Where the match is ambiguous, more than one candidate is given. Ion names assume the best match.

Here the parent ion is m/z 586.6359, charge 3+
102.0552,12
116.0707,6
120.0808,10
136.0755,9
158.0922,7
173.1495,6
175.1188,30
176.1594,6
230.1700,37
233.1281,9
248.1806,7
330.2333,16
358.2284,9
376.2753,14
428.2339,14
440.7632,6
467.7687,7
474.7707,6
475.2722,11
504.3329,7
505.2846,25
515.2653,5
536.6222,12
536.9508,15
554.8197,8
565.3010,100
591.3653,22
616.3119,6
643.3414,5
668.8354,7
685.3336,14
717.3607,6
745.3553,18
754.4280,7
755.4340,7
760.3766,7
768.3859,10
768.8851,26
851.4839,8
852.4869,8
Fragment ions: 175.1188 (y1 +R), 440.7632 (y5(2+)), 505.2846 (y6(2+) +E), 358.2284 (b1 +[+229.1629]-Q), 158.0922 (y1-NH3), 685.3336 (b4-CH4SO), 330.2333 (a1), 565.3010 (parent-CH4SO(3+)), 102.0552 (imm(E)), 120.0808 (imm(F)), 230.1700 (cleaved tag)
Possible identities:
* [+229.1629]-QM[+15.9949]EDEK[+229.1629]NSFR (prob. 0.90)
Modified residues: a TMT 6/10/11-plex tag on the N-terminus, oxidation on M2 and a TMT 6/10/11-plex tag on K6
Chemical formula: C68[13C]8H122N18[15N]2O25S
Theoretical neutral mass: 1756.8820 Da
Precursor error: +2.2 ppm
Bonds covered: 4 of 9
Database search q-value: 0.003

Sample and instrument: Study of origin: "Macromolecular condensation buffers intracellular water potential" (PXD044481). Origin (species): Mus musculus. Sample details: material: primary lung fibroblasts; tmt channels: control, hypoosmotic, hyperosmotic, low temperature, high temperature (duplicates) mixed in one run. Protease used: trypsin. Acquisition details: instrument Q Exactive, fragmentation HCD.